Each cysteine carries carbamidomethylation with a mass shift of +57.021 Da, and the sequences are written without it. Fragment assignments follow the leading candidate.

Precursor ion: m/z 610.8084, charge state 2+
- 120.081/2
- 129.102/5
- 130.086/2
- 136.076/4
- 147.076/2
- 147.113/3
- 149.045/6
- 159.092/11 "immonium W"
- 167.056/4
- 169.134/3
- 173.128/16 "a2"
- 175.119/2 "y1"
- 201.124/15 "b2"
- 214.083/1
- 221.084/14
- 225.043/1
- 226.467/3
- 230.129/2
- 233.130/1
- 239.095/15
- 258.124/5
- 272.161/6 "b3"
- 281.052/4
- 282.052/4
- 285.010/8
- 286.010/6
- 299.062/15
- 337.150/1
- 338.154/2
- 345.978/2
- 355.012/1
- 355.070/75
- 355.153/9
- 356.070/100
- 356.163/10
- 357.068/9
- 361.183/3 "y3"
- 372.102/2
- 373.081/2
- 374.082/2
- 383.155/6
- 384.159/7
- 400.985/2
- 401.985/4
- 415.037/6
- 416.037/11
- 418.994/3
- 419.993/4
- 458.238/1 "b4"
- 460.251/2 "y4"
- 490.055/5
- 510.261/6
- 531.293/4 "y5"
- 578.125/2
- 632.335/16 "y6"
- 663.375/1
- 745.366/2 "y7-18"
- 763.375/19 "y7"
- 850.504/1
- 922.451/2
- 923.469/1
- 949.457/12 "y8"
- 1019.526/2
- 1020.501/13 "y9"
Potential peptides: {"SLAWMTAVGER": "secure, 99%"}
Mods: none
Molecular formula: C53H85N15O16S
Error: +0.2 ppm
Observed mass: 1219.602 Da
Peptide ends: one end was not made by the enzyme

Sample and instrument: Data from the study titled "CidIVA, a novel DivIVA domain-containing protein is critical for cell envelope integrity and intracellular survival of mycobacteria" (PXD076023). The protein sample was treated with trypsin for digestion. The mass spectrometer used was orbitrap, with HCD as the fragmentation method.